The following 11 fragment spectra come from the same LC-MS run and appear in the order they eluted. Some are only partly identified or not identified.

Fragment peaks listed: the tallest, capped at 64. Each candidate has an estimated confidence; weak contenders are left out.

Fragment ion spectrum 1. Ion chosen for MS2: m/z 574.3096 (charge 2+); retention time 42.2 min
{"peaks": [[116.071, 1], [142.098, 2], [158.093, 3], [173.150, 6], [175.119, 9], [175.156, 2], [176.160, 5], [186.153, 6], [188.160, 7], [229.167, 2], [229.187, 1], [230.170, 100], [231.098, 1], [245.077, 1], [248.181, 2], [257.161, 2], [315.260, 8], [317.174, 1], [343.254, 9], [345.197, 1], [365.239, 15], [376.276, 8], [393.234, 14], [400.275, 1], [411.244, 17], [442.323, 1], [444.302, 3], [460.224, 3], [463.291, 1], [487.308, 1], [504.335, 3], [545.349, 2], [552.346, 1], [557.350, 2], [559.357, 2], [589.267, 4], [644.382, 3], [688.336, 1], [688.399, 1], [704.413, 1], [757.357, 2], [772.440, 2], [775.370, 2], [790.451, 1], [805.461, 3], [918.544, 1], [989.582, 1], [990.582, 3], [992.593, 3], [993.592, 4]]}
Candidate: [+229.1629]-DDEVSVVR, 0.90
Peak assignments:
175.119 → y1
559.357 → y5
688.399 → y6
345.197 → b1
460.224 → b2
589.267 → b3
688.336 → b4
775.370 → b5
158.093 → y1-NH3
257.161 → y2-NH3
757.357 → b5-H2O
230.170 → tag ion

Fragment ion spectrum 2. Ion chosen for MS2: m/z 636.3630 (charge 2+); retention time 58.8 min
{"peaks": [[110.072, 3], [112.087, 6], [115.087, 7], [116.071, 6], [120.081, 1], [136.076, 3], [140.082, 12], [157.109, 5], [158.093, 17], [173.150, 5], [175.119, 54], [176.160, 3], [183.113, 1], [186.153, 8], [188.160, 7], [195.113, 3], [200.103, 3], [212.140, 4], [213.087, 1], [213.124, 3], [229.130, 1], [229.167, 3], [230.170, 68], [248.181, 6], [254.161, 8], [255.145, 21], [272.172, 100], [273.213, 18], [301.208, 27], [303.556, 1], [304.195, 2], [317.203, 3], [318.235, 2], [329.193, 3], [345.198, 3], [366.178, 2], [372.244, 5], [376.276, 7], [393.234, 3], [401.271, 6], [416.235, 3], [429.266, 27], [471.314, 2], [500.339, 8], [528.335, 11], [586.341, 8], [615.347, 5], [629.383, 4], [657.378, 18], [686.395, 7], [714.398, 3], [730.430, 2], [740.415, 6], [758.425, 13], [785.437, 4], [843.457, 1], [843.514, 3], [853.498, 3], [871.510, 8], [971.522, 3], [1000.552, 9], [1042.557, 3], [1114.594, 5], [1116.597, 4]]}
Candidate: [+229.1629]-AQVETLEPR, 0.99
Peak assignments:
175.119 → y1
272.172 → y2
615.347 → y5
843.457 → y7
971.522 → y8
301.208 → b1
429.266 → b2
528.335 → b3
657.378 → b4
758.425 → b5
871.510 → b6
1000.552 → b7
157.109 → y1-H2O
158.093 → y1-NH3
254.161 → y2-H2O
255.145 → y2-NH3
740.415 → b5-H2O
853.498 → b6-H2O
273.213 → a1
401.271 → a2
500.339 → a3
629.383 → a4
730.430 → a5
843.514 → a6
112.087 → Imm-R-NH3
230.170 → tag ion

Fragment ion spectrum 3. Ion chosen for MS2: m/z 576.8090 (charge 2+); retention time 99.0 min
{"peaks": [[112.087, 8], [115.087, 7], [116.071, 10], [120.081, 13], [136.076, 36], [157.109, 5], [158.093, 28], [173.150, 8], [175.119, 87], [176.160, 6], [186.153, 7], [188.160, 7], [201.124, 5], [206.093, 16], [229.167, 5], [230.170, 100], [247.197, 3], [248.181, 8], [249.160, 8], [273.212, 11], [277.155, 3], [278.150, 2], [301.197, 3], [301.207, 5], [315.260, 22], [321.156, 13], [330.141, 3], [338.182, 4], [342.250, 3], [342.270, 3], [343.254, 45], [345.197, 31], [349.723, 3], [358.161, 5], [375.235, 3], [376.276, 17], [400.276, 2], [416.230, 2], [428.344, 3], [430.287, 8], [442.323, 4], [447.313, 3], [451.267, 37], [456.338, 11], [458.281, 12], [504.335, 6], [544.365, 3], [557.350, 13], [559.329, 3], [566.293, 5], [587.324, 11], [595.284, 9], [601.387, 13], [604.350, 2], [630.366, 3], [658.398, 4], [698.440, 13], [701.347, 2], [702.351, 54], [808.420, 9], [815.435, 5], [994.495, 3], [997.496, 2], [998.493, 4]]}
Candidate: [+229.1629]-DIEDIYR, 0.99
Peak assignments:
175.119 → y1
338.182 → y2
451.267 → y3
566.293 → y4
808.420 → y6
345.197 → b1
458.281 → b2
587.324 → b3
702.351 → b4
815.435 → b5
157.109 → y1-H2O
158.093 → y1-NH3
321.156 → y2-NH3
430.287 → a2
559.329 → a3
249.160 → IY-CO internal
277.155 → IY internal
358.161 → IED internal
112.087 → Imm-R-NH3
136.076 → Imm-Y
230.170 → tag ion

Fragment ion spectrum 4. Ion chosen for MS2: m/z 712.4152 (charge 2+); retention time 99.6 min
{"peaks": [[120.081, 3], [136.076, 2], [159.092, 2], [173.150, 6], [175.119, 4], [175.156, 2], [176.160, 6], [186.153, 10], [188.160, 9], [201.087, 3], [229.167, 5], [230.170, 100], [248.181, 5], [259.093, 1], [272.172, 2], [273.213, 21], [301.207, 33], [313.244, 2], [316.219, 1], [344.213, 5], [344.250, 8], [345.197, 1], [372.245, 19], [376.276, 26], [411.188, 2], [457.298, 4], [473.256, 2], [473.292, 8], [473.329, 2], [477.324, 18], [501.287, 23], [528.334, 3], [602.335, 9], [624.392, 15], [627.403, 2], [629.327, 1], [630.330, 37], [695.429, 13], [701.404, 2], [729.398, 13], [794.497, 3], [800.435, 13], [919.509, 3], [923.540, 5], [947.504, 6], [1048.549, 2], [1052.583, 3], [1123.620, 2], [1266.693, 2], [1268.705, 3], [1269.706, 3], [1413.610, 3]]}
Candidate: [+229.1629]-GGEYVALEK[+229.1629], 0.65
Peak assignments:
376.276 → y1
344.213 → b2
473.256 → b3
919.509 → b7
1048.549 → b8
316.219 → a2
136.076 → Imm-Y
230.170 → tag ion

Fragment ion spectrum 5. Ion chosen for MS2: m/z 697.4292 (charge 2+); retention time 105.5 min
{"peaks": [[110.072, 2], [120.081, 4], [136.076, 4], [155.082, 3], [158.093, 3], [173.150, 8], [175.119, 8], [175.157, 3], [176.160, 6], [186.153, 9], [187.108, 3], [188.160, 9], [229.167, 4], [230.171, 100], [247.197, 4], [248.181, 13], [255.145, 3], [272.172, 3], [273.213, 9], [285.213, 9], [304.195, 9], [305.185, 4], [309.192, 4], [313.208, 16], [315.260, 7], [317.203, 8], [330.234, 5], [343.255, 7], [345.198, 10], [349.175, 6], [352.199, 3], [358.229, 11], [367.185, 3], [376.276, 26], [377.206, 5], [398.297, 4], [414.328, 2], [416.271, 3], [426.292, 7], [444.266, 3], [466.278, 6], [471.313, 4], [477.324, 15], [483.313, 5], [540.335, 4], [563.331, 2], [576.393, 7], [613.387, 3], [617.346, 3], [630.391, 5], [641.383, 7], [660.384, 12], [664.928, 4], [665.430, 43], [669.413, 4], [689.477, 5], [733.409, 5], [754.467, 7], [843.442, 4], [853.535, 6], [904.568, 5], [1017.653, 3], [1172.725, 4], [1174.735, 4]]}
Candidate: [+229.1629]-M[+15.9949]LGGTLVTK[+229.1629], 0.90
Peak assignments:
376.276 → y1
477.324 → y2
576.393 → y3
689.477 → y4
904.568 → y7
1017.653 → y8
377.206 → b1
426.292 → b2-CH4SO
483.313 → b3-CH4SO
540.335 → b4-CH4SO
641.383 → b5-CH4SO
754.467 → b6-CH4SO
853.535 → b7-CH4SO
665.430 → precursor-CH4SO^2
230.171 → tag ion

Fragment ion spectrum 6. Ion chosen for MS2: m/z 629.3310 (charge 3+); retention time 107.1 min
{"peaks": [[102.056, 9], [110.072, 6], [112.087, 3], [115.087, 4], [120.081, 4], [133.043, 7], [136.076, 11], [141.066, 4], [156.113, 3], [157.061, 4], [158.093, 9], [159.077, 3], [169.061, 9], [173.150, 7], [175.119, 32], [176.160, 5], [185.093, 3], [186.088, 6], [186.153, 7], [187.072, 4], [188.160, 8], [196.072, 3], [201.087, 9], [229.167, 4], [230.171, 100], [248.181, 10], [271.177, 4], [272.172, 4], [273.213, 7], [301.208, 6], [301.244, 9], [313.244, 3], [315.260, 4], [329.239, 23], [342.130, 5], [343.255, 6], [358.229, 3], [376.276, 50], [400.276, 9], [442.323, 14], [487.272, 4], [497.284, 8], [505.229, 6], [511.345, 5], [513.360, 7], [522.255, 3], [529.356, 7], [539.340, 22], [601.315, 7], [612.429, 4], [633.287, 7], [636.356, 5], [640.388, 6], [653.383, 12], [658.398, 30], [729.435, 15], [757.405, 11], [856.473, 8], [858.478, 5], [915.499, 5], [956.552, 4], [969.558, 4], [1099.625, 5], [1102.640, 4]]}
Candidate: [+229.1629]-VLSEAEGC[+57.0215]SANYK[+229.1629], 0.99
Peak assignments:
376.276 → y1
539.340 → y2
653.383 → y3
329.239 → b1
442.323 → b2
529.356 → b3
658.398 → b4
729.435 → b5
858.478 → b6
915.499 → b7
636.356 → y3-NH3
511.345 → b3-H2O
640.388 → b4-H2O
301.244 → a1
102.056 → Imm-E
133.043 → Imm-C(cam)
136.076 → Imm-Y
230.171 → tag ion
Apparently also in the isolation window: [+229.1629]-AGENVGVLLR, charge 2, m/z 628.88; its peaks: y1 175.119, b2 358.229, b3 487.272, b4 601.315, b6 757.405, b7 856.473, y9 956.552, b8 969.558

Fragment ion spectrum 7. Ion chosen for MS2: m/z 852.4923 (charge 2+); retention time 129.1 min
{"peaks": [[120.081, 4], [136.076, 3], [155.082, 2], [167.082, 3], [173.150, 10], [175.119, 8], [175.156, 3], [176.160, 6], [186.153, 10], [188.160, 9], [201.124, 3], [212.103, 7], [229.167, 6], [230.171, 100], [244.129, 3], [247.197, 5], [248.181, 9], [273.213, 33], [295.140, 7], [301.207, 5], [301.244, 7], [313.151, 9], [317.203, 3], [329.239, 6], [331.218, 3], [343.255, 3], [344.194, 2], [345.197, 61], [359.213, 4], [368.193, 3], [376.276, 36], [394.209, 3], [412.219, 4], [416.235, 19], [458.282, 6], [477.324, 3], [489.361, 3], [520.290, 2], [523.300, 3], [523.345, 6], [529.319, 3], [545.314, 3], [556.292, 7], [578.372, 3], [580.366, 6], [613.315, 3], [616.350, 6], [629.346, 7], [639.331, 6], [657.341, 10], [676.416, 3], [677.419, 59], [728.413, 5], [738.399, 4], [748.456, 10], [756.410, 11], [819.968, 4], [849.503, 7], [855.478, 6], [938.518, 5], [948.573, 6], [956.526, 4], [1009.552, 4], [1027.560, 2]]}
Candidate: [+229.1629]-DPNTVVTAPGFK[+229.1629], 0.99
Peak assignments:
376.276 → y1
523.345 → y2
580.366 → y3
677.419 → y4
748.456 → y5
849.503 → y6
948.573 → y7
345.197 → b1
556.292 → b3
657.341 → b4
756.410 → b5
855.478 → b6
956.526 → b7
1027.560 → b8
639.331 → b4-H2O
738.399 → b5-H2O
938.518 → b7-H2O
1009.552 → b8-H2O
317.203 → a1
629.346 → a4
728.413 → a5
155.082 → PG internal
201.124 → TV internal
212.103 → PN internal
295.140 → PNT-H2O internal
313.151 → PNT internal
412.219 → PNTV internal
120.081 → Imm-F
230.171 → tag ion

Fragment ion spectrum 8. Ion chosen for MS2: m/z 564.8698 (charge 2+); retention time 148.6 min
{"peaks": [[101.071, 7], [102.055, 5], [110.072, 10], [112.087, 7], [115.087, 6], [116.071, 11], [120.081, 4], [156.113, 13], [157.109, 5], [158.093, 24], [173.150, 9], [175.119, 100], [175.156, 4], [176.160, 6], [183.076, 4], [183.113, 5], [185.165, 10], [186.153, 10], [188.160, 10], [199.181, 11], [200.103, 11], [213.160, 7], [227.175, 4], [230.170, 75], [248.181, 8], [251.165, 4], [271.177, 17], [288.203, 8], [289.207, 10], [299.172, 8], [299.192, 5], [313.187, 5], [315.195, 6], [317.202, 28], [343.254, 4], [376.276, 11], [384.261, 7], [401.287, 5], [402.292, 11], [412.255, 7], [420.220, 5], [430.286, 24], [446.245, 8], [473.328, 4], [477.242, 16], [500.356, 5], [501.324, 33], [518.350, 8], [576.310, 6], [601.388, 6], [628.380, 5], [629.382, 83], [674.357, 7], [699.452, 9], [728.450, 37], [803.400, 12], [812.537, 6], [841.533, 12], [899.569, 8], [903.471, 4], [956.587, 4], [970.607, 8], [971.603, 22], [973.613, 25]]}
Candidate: [+229.1629]-SIAQVLLR, 0.99
Peak assignments:
175.119 → y1
288.203 → y2
401.287 → y3
500.356 → y4
699.452 → y6
812.537 → y7
317.202 → b1
430.286 → b2
501.324 → b3
629.382 → b4
728.450 → b5
841.533 → b6
157.109 → y1-H2O
158.093 → y1-NH3
271.177 → y2-NH3
384.261 → y3-NH3
289.207 → a1
402.292 → a2
473.328 → a3
601.388 → a4
185.165 → VL-CO internal
199.181 → LL-CO internal
200.103 → AQ internal
213.160 → VL internal
227.175 → LL internal
299.172 → AQV internal
313.187 → IAQ internal
412.255 → IAQV internal
101.071 → Imm-Q
112.087 → Imm-R-NH3
230.170 → tag ion
Apparently also in the isolation window: [+229.1629]-SEIDEVVLVGGSTR, charge 3, m/z 563.98; its peaks: y4 420.220, b2 446.245, y5 477.242, y6 576.310, b4 674.357, b5 803.400

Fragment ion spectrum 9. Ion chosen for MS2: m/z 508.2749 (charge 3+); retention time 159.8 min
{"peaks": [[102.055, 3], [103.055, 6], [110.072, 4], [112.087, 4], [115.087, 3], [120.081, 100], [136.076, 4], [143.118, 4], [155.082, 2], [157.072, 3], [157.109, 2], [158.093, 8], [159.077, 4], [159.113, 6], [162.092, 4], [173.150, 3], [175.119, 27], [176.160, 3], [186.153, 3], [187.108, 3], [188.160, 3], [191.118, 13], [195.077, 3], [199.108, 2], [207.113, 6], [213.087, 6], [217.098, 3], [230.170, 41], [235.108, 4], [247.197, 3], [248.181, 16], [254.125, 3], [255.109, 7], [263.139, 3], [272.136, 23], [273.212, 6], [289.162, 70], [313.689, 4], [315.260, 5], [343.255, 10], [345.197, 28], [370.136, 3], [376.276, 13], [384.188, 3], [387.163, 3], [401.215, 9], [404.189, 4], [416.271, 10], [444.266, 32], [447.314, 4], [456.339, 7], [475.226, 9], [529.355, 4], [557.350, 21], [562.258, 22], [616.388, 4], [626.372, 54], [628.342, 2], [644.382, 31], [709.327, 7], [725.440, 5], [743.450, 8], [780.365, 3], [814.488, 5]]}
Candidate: [+229.1629]-DVLSVAFSADNR, 0.99
Peak assignments:
175.119 → y1
289.162 → y2
404.189 → y3
475.226 → y4
562.258 → y5
709.327 → y6
780.365 → y7
345.197 → b1
444.266 → b2
557.350 → b3
644.382 → b4
743.450 → b5
814.488 → b6
157.109 → y1-H2O
158.093 → y1-NH3
272.136 → y2-NH3
387.163 → y3-NH3
626.372 → b4-H2O
725.440 → b5-H2O
416.271 → a2
529.355 → a3
616.388 → a4
159.077 → SA internal
159.113 → SV-CO internal
187.108 → SV internal
207.113 → FS-CO internal
217.098 → FS-H2O internal
235.108 → FS internal
112.087 → Imm-R-NH3
120.081 → Imm-F
230.170 → tag ion

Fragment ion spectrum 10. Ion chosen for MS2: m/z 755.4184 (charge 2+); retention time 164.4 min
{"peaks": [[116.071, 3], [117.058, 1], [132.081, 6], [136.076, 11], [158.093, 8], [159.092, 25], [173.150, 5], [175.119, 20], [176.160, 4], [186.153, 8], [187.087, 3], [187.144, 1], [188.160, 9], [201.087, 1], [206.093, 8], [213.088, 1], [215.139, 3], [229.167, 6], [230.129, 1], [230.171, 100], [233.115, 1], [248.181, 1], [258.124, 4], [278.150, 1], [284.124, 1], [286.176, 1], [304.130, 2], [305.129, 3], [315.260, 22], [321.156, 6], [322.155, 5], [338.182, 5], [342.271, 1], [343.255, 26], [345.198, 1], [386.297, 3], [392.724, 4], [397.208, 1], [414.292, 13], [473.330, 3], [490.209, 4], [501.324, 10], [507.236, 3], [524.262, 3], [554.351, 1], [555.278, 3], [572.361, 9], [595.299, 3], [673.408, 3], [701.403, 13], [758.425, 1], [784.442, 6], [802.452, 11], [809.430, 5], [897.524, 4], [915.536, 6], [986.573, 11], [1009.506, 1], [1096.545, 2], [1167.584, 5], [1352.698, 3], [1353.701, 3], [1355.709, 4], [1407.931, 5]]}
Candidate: [+229.1629]-IASAETLAWYR, 0.99
Peak assignments:
175.119 → y1
338.182 → y2
524.262 → y3
595.299 → y4
809.430 → y6
1009.506 → y8
1096.545 → y9
1167.584 → y10
343.255 → b1
414.292 → b2
501.324 → b3
572.361 → b4
701.403 → b5
802.452 → b6
915.536 → b7
986.573 → b8
158.093 → y1-NH3
321.156 → y2-NH3
507.236 → y3-NH3
554.351 → b4-H2O
784.442 → b6-H2O
897.524 → b7-H2O
315.260 → a1
386.297 → a2
473.330 → a3
673.408 → a5
187.144 → TL-CO internal
201.087 → AE internal
215.139 → TL internal
230.129 → AW-CO internal
258.124 → AW internal
286.176 → TLA internal
136.076 → Imm-Y
159.092 → Imm-W
230.171 → tag ion

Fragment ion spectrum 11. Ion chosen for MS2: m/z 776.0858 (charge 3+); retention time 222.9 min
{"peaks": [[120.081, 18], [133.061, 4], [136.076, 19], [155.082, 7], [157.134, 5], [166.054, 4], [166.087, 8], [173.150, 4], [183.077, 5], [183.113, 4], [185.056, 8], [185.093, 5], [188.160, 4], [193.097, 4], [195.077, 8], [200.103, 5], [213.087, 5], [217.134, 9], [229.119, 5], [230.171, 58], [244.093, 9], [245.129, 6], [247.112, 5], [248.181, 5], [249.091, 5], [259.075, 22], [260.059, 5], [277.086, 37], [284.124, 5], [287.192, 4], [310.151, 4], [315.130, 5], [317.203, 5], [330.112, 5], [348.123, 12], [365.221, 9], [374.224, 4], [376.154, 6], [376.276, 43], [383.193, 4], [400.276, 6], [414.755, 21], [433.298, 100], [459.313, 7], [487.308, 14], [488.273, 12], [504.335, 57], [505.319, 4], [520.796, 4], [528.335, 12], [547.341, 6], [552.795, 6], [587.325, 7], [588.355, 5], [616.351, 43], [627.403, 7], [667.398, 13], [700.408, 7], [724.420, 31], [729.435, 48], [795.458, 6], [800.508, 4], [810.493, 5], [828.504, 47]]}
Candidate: [+229.1629]-SGIELVM[+15.9949]EAIDQAGYAGK[+229.1629], 0.99
Peak assignments:
376.276 → y1
433.298 → y2
504.335 → y3
667.398 → y4
724.420 → y5
795.458 → y6
317.203 → b1
374.224 → b2
487.308 → b3
616.351 → b4
729.435 → b5
828.504 → b6
810.493 → b6-H2O
459.313 → a3
588.355 → a4
800.508 → a6
200.103 → QA internal
229.119 → ID internal
244.093 → DQ internal
247.112 → VM[+15.9949] internal
249.091 → M[+15.9949]E-CO internal
259.075 → M[+15.9949]E-H2O internal
277.086 → M[+15.9949]E internal
315.130 → DQA internal
330.112 → M[+15.9949]EA-H2O internal
348.123 → M[+15.9949]EA internal
376.154 → VM[+15.9949]E internal
136.076 → Imm-Y
230.171 → tag ion

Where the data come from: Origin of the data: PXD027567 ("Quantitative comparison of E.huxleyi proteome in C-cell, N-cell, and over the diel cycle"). The sample was prepared from Emiliania huxleyi. Digestion: trypsin. For these measurements the instrument was Q Exactive HF and fragmentation was done by HCD.